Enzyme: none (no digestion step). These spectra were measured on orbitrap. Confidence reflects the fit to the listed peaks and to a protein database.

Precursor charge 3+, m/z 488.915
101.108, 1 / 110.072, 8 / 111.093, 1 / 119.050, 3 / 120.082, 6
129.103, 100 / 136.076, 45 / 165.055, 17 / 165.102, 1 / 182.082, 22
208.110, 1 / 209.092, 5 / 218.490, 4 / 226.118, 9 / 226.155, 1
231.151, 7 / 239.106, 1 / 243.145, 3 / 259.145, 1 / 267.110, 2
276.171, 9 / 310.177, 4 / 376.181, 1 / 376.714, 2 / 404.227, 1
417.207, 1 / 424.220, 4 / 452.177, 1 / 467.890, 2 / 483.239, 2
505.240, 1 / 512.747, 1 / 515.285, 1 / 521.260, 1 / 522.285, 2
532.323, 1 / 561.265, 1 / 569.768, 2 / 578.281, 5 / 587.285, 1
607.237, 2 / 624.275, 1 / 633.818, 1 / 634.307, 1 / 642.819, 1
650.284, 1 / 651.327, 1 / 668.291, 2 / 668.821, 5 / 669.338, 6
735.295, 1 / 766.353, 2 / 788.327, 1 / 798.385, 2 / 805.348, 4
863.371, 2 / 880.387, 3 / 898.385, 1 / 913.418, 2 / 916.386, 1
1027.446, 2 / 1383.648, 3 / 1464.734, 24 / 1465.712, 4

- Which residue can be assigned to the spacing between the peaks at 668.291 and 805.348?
  The separation is 137.057, consistent with histidine (H) at residue mass 137.059.

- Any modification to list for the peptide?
  No modification to report.

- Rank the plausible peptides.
  KFKQQHEDNKY
Confidence: 99%

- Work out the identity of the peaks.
  a1: 101.11
H immonium: 110.07
F immonium: 120.08
Y immonium: 136.08
y1: 182.08
b2-NH3: 259.15
b2: 276.17
y2: 310.18
y3: 424.22
prec-NH3+++: 483.24
b8-NH3++: 512.75
b8++: 521.26
b4: 532.32
b9-NH3++: 569.77
b9++: 578.28
b10-NH3++: 633.82
y5-H2O: 650.28
y5: 668.29
y10++: 668.82
y6-NH3: 788.33
y6: 805.35
y7-NH3: 916.39
prec: 1464.73

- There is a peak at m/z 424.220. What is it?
  m/z 424.220 is due to y3, that is, the last 3 residues (NKY), charge 1+.

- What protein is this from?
  Unconventional myosin-IXb (MYO9B, Q13459), residues 610 to 620.

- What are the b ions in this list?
  b2, b4, b8 and b9.